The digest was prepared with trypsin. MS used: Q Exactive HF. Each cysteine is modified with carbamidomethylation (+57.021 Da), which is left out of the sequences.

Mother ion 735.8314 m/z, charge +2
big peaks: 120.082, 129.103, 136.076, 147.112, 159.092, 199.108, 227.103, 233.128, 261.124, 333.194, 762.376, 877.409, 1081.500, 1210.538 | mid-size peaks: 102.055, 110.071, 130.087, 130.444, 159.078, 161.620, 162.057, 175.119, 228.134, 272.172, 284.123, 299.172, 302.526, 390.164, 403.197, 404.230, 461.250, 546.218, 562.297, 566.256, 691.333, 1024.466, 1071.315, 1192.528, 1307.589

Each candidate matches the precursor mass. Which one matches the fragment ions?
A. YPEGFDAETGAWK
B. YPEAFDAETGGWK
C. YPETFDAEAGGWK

YPEGFDAETGAWK, choice A.

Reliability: 0.99
Labelled peaks: imm E 102.055 | imm F 120.082 | y1-H2O 129.103 | y1-NH3 130.087 | imm Y 136.076 | y1 147.112 | imm W 159.092 | int(PE-CO) 199.108 | int(PE) 227.103 | a2 233.128 | b2 261.124 | int(PEG) 284.123 | y2 333.194 | b3 390.164 | y3 404.230 | y4 461.250 | int(PEGFD) 546.218 | y5 562.297 | y6 691.333 | y7 762.376 | y8 877.409 | y9 1024.466 | y10 1081.500 | y11-H2O 1192.528 | y11 1210.538 | y12 1307.589